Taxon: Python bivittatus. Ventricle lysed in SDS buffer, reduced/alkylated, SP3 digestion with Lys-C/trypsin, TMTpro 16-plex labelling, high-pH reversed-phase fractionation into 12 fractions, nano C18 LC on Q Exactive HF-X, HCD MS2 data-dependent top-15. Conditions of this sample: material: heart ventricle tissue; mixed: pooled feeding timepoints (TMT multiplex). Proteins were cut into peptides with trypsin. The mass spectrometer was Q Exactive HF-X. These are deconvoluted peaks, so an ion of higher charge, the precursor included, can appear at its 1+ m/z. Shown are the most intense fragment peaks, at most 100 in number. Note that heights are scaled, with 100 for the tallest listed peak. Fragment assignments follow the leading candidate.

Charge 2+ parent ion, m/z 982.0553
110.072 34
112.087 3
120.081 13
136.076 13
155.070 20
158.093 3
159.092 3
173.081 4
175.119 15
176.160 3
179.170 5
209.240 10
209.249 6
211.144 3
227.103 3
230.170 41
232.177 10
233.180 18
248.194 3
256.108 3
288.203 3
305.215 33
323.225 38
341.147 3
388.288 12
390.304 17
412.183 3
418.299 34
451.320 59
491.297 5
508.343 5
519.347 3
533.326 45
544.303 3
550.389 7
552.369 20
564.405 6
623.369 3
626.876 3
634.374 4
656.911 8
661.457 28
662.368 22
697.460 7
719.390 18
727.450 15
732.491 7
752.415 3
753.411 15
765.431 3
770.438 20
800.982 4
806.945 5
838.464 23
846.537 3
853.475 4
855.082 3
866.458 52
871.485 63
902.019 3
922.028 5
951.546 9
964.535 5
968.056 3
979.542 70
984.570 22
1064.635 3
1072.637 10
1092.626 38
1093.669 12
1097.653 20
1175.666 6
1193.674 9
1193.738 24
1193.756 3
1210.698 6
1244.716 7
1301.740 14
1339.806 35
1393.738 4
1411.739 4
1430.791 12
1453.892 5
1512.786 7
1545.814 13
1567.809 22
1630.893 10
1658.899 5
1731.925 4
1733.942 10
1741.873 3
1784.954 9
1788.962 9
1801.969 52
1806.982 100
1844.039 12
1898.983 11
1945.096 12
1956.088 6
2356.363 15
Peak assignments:
451.320 → y1
552.369 → y2
770.438 → y3
871.485 → y4
984.570 → y5
1097.653 → y6
1244.716 → y7
1301.740 → y8
1430.791 → y9
1545.814 → y10
418.299 → b1
533.326 → b2
662.368 → b3
719.390 → b4
866.458 → b5
979.542 → b6
1092.626 → b7
1193.674 → b8
1411.739 → b9
1512.786 → b10
753.411 → y3-NH3
853.475 → y4-H2O
1175.666 → b8-H2O
1393.738 → b9-H2O
390.304 → a1
634.374 → a3
838.464 → a5
951.546 → a6
1064.635 → a7
120.081 → imm(F)
159.092 → imm(W)
305.215 → tag ion
Peptide: (+304.21)-LDEGFLITW(+31.99)TK(+304.21)
P(correct): 90%
Close rivals: none
Monoisotopic mass: 1962.0959 Da
Precursor mass error: +0.1 ppm
Cleavages seen: 10 of 10
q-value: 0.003
Taxon: Python bivittatus
Observed mass: 1962.096 Da